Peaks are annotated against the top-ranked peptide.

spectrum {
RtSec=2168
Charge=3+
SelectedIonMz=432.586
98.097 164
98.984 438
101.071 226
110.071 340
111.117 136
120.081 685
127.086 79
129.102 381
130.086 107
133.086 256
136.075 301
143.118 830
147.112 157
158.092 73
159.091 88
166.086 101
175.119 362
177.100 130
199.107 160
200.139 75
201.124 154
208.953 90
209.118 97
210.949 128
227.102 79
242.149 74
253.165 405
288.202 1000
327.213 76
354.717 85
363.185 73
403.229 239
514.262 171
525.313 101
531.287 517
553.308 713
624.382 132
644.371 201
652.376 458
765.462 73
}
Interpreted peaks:
m/z 288.202: y2
m/z 553.308: b5
m/z 531.287: y4
m/z 652.376: b6
m/z 175.119: y1
m/z 644.371: y5
m/z 514.262: y4-NH3
m/z 624.382: a6
m/z 525.313: a5
m/z 327.213: y3-H2O
m/z 765.462: b7
m/z 158.092: y1-NH3
Best hit: ELPRGVLE[Carbamidomethyl]GLR - likely, 75%
Observed mass: 1294.736 Da

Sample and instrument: Proteolytic enzyme: trypsin. Fragmented using HCD.